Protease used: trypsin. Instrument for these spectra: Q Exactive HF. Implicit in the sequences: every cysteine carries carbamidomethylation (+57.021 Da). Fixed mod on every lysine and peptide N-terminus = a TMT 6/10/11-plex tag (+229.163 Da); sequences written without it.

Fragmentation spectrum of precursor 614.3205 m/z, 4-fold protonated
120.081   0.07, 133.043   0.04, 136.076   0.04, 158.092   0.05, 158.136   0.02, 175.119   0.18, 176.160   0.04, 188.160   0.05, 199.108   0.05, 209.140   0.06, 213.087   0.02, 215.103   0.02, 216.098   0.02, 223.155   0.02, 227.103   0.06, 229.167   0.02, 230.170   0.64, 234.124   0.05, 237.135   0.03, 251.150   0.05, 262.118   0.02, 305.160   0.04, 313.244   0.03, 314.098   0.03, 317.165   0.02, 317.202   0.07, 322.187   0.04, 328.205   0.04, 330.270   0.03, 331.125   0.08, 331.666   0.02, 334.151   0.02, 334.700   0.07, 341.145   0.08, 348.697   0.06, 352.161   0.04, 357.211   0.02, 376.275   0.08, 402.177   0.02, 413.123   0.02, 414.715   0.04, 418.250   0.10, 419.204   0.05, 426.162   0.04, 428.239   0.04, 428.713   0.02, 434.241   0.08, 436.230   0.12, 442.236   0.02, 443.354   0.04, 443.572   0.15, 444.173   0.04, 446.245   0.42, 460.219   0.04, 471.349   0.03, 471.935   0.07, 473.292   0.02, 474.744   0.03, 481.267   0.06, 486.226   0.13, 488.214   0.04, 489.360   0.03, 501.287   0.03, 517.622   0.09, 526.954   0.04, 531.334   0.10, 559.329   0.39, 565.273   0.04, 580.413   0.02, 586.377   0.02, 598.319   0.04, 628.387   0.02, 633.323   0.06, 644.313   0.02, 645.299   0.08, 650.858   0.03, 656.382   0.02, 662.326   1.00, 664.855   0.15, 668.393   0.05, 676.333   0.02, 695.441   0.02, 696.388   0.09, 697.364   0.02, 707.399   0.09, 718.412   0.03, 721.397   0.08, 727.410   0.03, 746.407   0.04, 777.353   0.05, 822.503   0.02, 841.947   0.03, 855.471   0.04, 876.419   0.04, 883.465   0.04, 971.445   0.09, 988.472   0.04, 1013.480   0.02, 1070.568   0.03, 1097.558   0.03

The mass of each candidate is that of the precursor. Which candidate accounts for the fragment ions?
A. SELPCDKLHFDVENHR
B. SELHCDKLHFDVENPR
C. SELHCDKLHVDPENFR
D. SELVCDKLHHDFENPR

Option: C; peptide: SELHCDKLHVDPENFR.

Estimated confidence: 99%
Annotation: y5 (662.326); tag ion (230.170); b2 (446.245); b3 (559.329); y1 (175.119); b7^3 (443.572); b7^2 (664.855); b6^2 (486.226); y3 (436.230); a3 (531.334); a2 (418.250); b6 (971.445); b4 (696.388); internal PEN (341.145); y5-17 (645.299); b8^2 (721.397); imm F (120.081); b1 (317.202); internal PE (227.103); b8^3 (481.267); internal CDK (633.323); b4^2 (348.697); internal HV-28 (209.140); y6 (777.353); internal NF-28 (234.124); y3-17 (419.204); a4 (668.393); internal LH (251.150); y1-17 (158.092); internal PE-28 (199.108); b2-18 (428.239); internal HVD (352.161); y4 (565.273); imm C(cam) (133.043); internal CDKL (746.407); internal KL-28 (443.354); y2-17 (305.160); b11^3 (598.319); y2 (322.187); y7 (876.419); b9^3 (526.954); internal PENF (488.214); internal KL (471.349); internal HV (237.135); b5^2 (428.713); internal HCD (413.123); internal DK (473.292); internal LH-28 (223.155); internal DP (213.087); internal VD (215.103); internal NF (262.118); y5-18 (644.313); y5^2 (331.666); y8 (1013.480); internal DKL (586.377)